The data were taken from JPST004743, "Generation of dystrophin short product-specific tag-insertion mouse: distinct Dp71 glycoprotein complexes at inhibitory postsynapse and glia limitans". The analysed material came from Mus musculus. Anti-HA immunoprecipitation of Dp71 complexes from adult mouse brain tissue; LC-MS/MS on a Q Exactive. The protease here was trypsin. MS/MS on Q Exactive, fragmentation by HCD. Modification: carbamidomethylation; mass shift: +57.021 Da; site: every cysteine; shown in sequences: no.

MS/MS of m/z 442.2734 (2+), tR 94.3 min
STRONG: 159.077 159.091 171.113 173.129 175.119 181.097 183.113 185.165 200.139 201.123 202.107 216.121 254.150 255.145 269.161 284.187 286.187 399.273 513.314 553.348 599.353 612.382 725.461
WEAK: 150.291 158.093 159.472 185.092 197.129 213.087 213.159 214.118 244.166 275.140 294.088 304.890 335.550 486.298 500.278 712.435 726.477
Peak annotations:
- y2, 286.19
- y3, 399.27
- y4, 513.31
- y5, 612.38
- y6, 725.46
- b2, 159.08
- y2-NH3, 269.16
- b3-H2O, 254.15
- a3, 244.17
- SL-CO internal, 173.13
- SL-H2O internal, 183.11
- LV-CO internal, 185.17
- SL internal, 201.12
- LV internal, 213.16
- VN internal, 214.12
Call: ASLVNIPR(me) - moderate
Observed mass: 882.532 Da